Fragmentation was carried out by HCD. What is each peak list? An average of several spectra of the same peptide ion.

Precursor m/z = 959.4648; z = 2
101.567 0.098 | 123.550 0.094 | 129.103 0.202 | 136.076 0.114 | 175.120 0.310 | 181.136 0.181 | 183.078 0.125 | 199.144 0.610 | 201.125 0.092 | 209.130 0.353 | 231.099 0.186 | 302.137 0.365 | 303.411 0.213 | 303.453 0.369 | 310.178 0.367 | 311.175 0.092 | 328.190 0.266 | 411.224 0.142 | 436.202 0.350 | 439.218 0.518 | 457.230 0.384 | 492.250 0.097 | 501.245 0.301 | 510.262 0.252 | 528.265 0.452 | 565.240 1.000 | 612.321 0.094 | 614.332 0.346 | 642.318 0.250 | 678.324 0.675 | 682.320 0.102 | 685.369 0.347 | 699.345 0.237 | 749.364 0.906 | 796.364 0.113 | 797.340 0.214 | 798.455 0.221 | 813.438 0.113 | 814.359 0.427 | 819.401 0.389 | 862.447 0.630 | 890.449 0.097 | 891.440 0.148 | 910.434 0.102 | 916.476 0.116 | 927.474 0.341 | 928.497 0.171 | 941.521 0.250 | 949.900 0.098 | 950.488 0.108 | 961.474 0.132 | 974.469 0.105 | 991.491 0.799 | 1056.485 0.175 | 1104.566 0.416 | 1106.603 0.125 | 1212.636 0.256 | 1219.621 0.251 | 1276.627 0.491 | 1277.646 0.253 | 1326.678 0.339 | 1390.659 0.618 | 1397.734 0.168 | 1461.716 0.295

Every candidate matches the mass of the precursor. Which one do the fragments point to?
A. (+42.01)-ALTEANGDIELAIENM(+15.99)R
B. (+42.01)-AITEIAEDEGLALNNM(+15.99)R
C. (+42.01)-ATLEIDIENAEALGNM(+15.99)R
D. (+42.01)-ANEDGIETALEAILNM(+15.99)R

The peptide is (+42.01)-ALTEANGDIELAIENM(+15.99)R (A).

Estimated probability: 0.99
Peaks accounted for: 175.120 y1, 199.144 a2, 209.130 b2-H2O, 231.099 int(TE), 302.137 int(TEA), 310.178 b3-H2O, 328.190 b3, 436.202 y3, 439.218 b4-H2O, 457.230 b4, 501.245 y4-CH4SO, 510.262 b5-H2O, 528.265 b5, 565.240 y4, 614.332 y5-CH4SO, 642.318 b6, 678.324 y5, 682.320 b7-NH3, 685.369 y6-CH4SO, 699.345 b7, 749.364 y6, 796.364 b8-H2O, 797.340 b8-NH3, 798.455 y7-CH4SO, 814.359 b8, 862.447 y7, 910.434 b9-NH3, 927.474 parent-CH4SO++, 950.488 parent-H2O++, 974.469 y8-NH3, 991.491 y8, 1056.485 b10, 1104.566 y9, 1212.636 y11-CH4SO, 1219.621 y10, 1276.627 y11, 1277.646 y11 isotope, 1326.678 y12-CH4SO, 1390.659 y12, 1461.716 y13